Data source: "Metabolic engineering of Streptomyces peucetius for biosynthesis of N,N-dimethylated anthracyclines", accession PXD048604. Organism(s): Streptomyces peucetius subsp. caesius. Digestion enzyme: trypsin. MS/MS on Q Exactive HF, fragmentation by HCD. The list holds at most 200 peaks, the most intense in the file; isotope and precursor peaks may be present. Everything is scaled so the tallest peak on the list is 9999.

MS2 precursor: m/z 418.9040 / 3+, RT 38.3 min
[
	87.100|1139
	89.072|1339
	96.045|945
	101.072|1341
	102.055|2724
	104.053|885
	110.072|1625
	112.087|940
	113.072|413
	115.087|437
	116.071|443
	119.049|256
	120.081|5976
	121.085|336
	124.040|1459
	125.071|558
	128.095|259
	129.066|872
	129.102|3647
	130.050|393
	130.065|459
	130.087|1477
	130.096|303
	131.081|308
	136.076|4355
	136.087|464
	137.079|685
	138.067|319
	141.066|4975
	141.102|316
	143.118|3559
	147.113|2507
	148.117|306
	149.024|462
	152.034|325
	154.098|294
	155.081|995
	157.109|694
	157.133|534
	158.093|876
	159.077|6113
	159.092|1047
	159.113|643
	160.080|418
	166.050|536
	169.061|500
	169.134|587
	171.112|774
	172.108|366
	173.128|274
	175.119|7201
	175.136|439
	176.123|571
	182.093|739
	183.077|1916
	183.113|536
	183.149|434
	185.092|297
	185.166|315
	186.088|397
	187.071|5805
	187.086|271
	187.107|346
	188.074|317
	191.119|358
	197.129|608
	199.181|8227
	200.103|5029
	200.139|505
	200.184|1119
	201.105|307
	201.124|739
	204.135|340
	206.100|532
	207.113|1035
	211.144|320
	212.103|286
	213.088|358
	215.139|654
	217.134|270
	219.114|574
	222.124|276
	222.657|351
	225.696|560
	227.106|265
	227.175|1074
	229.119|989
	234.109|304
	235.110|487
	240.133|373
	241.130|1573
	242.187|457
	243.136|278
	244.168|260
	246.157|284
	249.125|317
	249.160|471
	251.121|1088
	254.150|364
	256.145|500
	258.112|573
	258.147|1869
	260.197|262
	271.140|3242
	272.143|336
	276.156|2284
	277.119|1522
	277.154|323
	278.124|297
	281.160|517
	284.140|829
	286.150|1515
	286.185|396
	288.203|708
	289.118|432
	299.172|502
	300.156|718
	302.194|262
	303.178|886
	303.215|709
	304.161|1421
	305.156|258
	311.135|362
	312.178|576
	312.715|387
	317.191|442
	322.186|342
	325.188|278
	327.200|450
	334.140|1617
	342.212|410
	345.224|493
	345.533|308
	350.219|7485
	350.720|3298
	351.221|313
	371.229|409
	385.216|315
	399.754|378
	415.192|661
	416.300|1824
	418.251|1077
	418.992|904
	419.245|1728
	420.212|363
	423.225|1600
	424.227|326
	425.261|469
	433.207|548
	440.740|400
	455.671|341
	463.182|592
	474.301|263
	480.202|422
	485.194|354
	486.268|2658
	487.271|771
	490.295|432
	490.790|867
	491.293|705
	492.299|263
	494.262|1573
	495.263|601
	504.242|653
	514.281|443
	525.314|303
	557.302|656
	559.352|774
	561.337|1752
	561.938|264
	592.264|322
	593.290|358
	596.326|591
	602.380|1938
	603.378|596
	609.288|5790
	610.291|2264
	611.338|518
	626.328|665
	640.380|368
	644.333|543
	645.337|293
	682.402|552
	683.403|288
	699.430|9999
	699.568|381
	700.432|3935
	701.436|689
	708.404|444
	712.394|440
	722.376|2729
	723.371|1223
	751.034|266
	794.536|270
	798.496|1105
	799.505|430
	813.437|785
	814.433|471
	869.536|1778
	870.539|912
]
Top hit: GEAQAVPWLKR (0.99)
Molecular formula: C57H91N17O15 | Precursor mass error: +1.7 ppm | Bonds covered: 9 of 10 | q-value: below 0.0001 | From protein: DNA topoisomerase 1 (topA, A0ABY6I9D3) | Species: Streptomyces peucetius | Stretches of unproven order: G1-E2
Fragment annotation:
- 175.119: y1
- 303.215: y2
- 416.300: y3
- 602.380: y4
- 699.430: y5
- 350.219: y5(2+)
- 798.496: y6
- 399.754: y6(2+)
- 869.536: y7
- 187.071: b2
- 258.112: b3
- 157.109: y1-H2O
- 158.093: y1-NH3
- 286.185: y2-NH3
- 200.139: y3-NH3(2+)
- 682.402: y5-NH3
- 490.790: y8-NH3(2+)
- 169.061: b2-H2O
- 159.077: a2
- 271.140: int AQA
- 299.172: int QAV
- 101.072: immonium Q
- 102.055: immonium E
- 112.087: immonium R-NH3
- 159.092: immonium W
- 160.080: a2 13C
- 176.123: y1 13C
- 188.074: b2 13C
- 272.143: int AQA 13C
- 350.720: y5(2+) 13C
- 351.221: y5(2+) 13C2
- 491.293: y8-NH3(2+) 13C
- 603.378: y4 13C
- 683.403: y5-NH3 13C
- 700.432: y5 13C
- 701.436: y5 13C2
- 799.505: y6 13C
- 870.539: y7 13C